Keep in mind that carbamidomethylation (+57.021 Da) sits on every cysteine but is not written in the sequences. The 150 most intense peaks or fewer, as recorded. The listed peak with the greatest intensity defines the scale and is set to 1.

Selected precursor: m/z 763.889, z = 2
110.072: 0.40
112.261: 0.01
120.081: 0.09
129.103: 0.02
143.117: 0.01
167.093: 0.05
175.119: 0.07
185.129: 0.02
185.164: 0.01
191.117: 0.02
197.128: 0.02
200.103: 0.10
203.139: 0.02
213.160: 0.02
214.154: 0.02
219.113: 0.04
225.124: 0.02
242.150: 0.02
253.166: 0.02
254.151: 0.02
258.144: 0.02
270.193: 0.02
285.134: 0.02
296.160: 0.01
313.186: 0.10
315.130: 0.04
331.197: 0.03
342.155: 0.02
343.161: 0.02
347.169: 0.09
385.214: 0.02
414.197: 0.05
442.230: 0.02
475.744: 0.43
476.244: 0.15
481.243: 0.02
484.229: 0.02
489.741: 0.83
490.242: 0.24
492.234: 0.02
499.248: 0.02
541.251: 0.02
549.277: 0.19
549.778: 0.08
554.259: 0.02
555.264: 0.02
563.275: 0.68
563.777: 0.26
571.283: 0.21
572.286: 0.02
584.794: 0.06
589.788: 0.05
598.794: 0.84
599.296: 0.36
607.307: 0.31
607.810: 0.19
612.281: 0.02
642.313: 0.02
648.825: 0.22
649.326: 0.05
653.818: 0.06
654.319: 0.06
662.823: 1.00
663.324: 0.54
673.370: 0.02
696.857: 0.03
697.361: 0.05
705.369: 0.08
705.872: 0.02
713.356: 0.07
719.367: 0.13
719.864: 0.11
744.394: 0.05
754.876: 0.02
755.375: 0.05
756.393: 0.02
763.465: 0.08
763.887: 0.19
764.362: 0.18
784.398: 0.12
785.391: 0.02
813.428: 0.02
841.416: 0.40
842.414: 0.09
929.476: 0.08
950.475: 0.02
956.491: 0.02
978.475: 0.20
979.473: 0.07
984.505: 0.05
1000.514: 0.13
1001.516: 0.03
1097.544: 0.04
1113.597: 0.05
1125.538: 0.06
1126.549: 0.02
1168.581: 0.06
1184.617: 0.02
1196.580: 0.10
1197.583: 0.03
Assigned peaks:
- b13^2, 662.823
- b12^2, 598.794
- b10^2, 489.741
- b11^2, 563.275
- b13^2+i, 663.324
- imm H, 110.072
- b9, 841.416
- b12^2+i, 599.296
- b11^2+i, 563.777
- b10^2+i, 490.242
- b5, 571.283
- b10, 978.475
- p^2, 763.887
- b14^2, 719.367
- b8, 784.398
- b14^2+i, 719.864
- y3-H2O, 313.186
- internal AQ, 200.103
- b12, 1196.580
- imm F, 120.081
- internal FAQ, 347.169
- b9+i, 842.414
- b7, 713.356
- b10+i, 979.473
- b11, 1125.538
- b13-H2O^2+i, 654.319
- b13-H2O^2, 653.818
- a12, 1168.581
- p-NH3^2, 755.375
- b12-H2O^2, 589.788
- a11, 1097.544
- internal FA, 219.113
- y3, 331.197
- b12+i, 1197.583
- y2, 203.139
- a10, 950.475
- b5+i, 572.286
- b2, 270.193
- internal HF, 285.134
- internal QI-CO, 214.154
- y10, 956.491
- b2-NH3, 253.166
- b11+i, 1126.549
- internal QI, 242.150
- p-H2O^2, 754.876
- internal HFAQ, 484.229
- internal FA-CO, 191.117
- internal GHF, 342.155
- b5-NH3, 554.259
- y2-H2O, 185.129
Matches:
1. LRDADAAAGHFAQIA (99%)
PTMs: none | Chemical formula: C66H103N21O21 | Calculated mass: 1525.7637 Da | Explained intensity: 72% | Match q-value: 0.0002 | Protein: Soluble lytic murein transglycosylase SdpA (sdpA, A0A0H3C7P1) | Organism: Caulobacter vibrioides | Specificity: one end was not made by the enzyme

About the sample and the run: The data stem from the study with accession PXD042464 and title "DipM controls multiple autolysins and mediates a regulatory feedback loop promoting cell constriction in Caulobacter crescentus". Organism of origin: Caulobacter vibrioides. Conditions of this sample: strain: NA1000 derivative; material: cells; extract: anti-FLAG co-immunoprecipitation after formaldehyde crosslinking. Protease for the digest: trypsin. Mass spectrometer Q Exactive Plus, fragmentation HCD.